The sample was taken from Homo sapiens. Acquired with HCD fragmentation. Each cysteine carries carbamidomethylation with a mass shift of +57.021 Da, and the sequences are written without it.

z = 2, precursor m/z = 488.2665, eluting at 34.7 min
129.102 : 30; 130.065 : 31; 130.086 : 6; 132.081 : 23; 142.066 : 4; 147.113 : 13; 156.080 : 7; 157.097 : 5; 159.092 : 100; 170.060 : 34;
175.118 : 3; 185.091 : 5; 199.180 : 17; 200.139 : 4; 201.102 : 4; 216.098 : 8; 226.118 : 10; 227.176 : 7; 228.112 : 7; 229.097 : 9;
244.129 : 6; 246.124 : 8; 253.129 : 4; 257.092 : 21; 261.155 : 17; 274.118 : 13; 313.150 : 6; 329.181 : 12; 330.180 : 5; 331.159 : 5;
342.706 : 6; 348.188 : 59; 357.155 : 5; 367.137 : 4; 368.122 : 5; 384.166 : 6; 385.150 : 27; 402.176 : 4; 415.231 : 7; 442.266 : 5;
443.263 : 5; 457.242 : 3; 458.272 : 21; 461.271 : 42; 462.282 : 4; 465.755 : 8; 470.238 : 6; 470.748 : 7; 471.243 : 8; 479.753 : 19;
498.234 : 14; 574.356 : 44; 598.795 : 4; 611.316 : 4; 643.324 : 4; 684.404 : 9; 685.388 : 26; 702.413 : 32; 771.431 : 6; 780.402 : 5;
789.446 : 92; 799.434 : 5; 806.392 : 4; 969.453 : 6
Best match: WSQLLSNK, firm, 99%
Modified residues: none
Molecular formula: C44H70N12O13
Monoisotopic mass: 974.5185 Da
Matched intensity: 69%
Protein match: Kinesin-like protein KIF6 (KIF6, Q6ZMV9)
Position in protein: 719-726
Taxon: Homo sapiens
Stretches of unproven order: none
Fragment matches: 147.113 [y1 +K]; 261.155 [y2 +N]; 348.188 [y3 +S]; 461.271 [y4 +L]; 574.356 [y5 +L]; 702.413 [y6 +Q]; 789.446 [y7 +S]; 274.118 [b2 +WS]; 402.176 [b3 +Q]; 129.102 [y1-H2O]; 130.086 [y1-NH3]; 244.129 [y2-NH3]; 330.180 [y3-H2O]; 331.159 [y3-NH3]; 443.263 [y4-H2O]; 684.404 [y6-H2O]; 685.388 [y6-NH3]; 342.706 [y6-H2O²⁺]; 771.431 [y7-H2O]; 384.166 [b3-H2O]; 385.150 [b3-NH3]; 498.234 [b4-NH3]; 611.316 [b5-NH3]; 246.124 [a2]; 479.753 [parent-NH3²⁺]; 199.180 [internal LL-CO]; 216.098 [internal SQ]; 227.176 [internal LL]; 329.181 [internal SQL]; 442.266 [internal SQLL]; 159.092 [imm(W)]